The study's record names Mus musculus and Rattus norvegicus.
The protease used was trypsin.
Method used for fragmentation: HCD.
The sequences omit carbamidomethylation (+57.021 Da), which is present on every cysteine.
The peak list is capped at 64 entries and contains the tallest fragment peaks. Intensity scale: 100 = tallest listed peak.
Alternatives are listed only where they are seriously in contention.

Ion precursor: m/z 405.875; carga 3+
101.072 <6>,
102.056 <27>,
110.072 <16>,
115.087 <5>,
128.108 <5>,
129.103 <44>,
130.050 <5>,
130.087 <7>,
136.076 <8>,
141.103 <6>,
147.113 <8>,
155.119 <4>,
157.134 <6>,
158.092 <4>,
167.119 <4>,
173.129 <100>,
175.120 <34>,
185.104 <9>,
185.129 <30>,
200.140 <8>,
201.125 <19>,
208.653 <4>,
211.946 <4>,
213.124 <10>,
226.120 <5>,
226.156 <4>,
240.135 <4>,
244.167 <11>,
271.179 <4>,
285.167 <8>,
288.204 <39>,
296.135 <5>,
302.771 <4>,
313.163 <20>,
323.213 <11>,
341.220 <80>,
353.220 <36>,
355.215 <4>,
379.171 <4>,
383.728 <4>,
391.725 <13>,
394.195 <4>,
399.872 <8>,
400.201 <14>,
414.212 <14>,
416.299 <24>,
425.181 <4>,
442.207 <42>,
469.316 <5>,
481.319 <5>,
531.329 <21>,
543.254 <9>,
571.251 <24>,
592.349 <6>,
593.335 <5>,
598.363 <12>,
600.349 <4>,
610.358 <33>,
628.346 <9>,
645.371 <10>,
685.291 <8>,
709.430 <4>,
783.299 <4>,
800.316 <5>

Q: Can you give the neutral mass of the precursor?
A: 1214.603 Da, i.e. (m/z − 1.00728) × 3.

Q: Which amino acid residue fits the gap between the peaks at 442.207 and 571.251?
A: Measured gap 129.044 versus residue mass 129.043: a match to glutamate (E).

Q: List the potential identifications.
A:
1) (fo)-RQEENDKLR | 90%

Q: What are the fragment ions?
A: 175.120 [y1], 288.204 [y2], 416.299 [y3], 208.653 [y3++], 531.329 [y4], 645.371 [y5], 185.104 [b1], 313.163 [b2], 442.207 [b3], 571.251 [b4], 685.291 [b5], 800.316 [b6], 158.092 [y1-NH3], 271.179 [y2-NH3], 200.140 [y3-NH3++], 628.346 [y5-NH3], 296.135 [b2-NH3], 425.181 [b3-NH3], 783.299 [b6-NH3], 285.167 [a2], 414.212 [a3], 543.254 [a4], 399.872 [precursor-H2O+++], 400.201 [precursor-NH3+++], 101.072 [immonium Q], 102.056 [immonium E]

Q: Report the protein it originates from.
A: Spectrin alpha chain, non-erythrocytic 1 (Sptan1, P16546, Mus musculus), residues 2199 to 2207; it is shared, with other genes numbering 4.

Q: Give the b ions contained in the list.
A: b1, b2, b3, b4, b5 and b6.

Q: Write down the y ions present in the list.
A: y1, y2, y3, y4 and y5.

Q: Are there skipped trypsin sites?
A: Yes, 2; the enzyme did not cut after R1 and K7.